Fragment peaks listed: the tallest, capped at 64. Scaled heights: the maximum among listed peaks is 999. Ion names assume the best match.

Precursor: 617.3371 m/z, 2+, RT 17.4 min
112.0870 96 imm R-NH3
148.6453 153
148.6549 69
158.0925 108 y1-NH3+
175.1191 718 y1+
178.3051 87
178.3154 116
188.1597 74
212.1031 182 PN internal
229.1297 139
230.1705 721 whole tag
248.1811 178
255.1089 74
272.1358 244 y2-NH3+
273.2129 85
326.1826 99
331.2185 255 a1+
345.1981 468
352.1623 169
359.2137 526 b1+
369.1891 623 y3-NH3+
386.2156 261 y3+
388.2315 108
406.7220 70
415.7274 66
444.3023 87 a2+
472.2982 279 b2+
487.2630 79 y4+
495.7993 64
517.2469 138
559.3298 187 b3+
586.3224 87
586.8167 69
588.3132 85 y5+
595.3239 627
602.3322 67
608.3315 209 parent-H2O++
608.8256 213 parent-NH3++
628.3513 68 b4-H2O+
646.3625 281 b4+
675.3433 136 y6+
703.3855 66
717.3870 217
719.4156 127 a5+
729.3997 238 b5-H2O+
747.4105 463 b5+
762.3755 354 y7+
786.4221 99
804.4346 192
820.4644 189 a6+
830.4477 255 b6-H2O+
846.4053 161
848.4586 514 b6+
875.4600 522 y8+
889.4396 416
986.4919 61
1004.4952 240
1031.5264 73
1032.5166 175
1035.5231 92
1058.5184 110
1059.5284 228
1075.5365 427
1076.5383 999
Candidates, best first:
#1 [+229.1629]-ELSSTTPNR (secure, 99%)
Modifications: a TMT 6/10/11-plex tag on the N-terminus
Formula: C48[13C]4H89N14[15N]O19
Calculated mass: 1232.6564 Da
Mass error: +2.7 ppm
Intensity explained: 55%
Bond coverage: 7 of 8
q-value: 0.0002
Order not shown by the fragments: P7-N8

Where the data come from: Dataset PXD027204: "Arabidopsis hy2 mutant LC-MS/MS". Derived from Arabidopsis thaliana. The digest was prepared with trypsin. Which instrument and fragmentation? Orbitrap Fusion Lumos and HCD.